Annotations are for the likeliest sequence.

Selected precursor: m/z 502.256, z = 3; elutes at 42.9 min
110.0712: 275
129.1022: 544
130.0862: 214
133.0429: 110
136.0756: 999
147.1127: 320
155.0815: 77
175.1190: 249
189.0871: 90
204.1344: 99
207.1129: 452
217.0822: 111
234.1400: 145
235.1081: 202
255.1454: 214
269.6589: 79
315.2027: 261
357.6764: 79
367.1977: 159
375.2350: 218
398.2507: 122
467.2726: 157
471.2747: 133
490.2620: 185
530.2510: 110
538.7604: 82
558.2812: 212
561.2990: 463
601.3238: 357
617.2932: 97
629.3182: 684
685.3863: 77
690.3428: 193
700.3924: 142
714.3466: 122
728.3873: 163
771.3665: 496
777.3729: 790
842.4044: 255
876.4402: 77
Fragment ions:
- 175.1190: y1
- 375.2350: y3
- 490.2620: y4
- 561.2990: y5
- 690.3428: y6
- 777.3729: y7
- 876.4402: y8
- 398.2507: b3
- 558.2812: b4
- 629.3182: b5
- 728.3873: b6
- 601.3238: a5
- 700.3924: a6
- 133.0429: Imm-C(cam)
Proposed sequence: RQLC[+57.0215]AVSEADTVR
Estimated probability: 99%
Not ruled out: none in contention
PTMs: carbamidomethylation on C4 | Formula: C60H105N21O22S | Matched intensity: 40% | Backbone bonds with an ion: 9 of 12 | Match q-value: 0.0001 | Precursor neutral mass: 1503.746 Da | Residues the ladder does not order: R1-L3, T11-V12

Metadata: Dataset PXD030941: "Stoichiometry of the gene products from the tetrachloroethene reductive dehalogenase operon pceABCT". The sample is from Dehalobacter restrictus. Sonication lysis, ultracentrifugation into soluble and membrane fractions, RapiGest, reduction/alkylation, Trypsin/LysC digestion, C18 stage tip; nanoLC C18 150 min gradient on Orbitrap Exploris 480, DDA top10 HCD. The digest was prepared with trypsin. The instrument in this experiment was Orbitrap Exploris 480; ions were fragmented by HCD.